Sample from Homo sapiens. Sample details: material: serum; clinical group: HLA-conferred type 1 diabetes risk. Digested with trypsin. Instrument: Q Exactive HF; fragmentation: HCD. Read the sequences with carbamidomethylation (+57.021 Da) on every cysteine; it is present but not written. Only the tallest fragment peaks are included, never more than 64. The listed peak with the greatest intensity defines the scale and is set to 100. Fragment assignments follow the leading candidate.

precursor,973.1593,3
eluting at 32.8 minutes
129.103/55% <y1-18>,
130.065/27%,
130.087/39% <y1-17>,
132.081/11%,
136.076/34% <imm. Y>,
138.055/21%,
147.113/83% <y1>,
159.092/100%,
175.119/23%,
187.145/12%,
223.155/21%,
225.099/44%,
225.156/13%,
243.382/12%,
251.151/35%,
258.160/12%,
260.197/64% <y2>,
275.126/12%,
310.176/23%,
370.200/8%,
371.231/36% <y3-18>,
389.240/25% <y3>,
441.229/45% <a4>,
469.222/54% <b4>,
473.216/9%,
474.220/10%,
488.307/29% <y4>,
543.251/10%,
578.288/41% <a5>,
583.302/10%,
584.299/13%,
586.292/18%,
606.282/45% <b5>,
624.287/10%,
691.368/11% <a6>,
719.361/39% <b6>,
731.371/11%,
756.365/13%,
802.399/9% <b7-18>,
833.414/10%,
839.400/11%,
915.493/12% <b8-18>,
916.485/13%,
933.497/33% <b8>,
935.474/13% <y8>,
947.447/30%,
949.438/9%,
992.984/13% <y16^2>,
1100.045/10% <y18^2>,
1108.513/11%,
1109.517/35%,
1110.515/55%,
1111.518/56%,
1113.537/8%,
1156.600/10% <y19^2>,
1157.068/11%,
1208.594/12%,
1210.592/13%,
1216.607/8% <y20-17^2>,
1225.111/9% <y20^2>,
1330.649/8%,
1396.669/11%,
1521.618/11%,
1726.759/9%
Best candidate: MSLHHLTIPYFRDEELSCTVVELK [90%]
PTMs: only the fixed ones
Calculated monoisotopic mass: 2916.4514 Da
Precursor error: +1.6 ppm
Explained intensity: 48%
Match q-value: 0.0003
Source protein: Alpha-1-antichymotrypsin (SERPINA3, P01011)
Residues: 244-267
Neutral mass: 2916.456 Da
Residues whose order the peaks leave open: M1-H4, T7-I8, P9-L16, S17-V20